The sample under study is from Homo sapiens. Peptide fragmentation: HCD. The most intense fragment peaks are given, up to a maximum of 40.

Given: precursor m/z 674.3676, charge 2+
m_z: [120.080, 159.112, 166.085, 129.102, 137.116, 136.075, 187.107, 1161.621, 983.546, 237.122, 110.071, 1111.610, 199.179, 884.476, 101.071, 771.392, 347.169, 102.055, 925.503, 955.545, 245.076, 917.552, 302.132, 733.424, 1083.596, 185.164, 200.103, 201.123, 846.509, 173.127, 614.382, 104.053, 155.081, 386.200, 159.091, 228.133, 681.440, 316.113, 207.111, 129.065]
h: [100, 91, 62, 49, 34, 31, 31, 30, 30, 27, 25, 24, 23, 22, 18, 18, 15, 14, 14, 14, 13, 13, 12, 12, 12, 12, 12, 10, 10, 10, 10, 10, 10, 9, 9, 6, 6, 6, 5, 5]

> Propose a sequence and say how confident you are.
1. SVDEALRLVQAF: 0.99

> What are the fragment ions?
imm(Q) 101.071 | imm(E) 102.055 | imm(F) 120.080 | a2+ 159.112 | y1+ 166.085 | b2+ 187.107 | internal QA 200.103 | internal VQ 228.133 | y2+ 237.122 | internal DE 245.076 | b3+ 302.132 | internal DEA 316.113 | y3-H2O+ 347.169 | b7++ 386.200 | y6+ 733.424 | b7+ 771.392 | y7+ 846.509 | b8+ 884.476 | y8+ 917.552 | a9+ 955.545 | b9+ 983.546 | b10+ 1111.610 | y10+ 1161.621

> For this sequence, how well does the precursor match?
The m/z calculates to 674.3670, so the error is +0.9 ppm.

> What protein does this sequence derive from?
Peroxiredoxin-2 (PRDX2, P32119), residues 151 to 162.

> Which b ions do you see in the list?
b2, b3, b7, b8, b9 and b10.

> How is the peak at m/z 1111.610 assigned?
m/z 1111.610 is b10+: the first 10 residues (SVDEALRLVQ), charge 1+.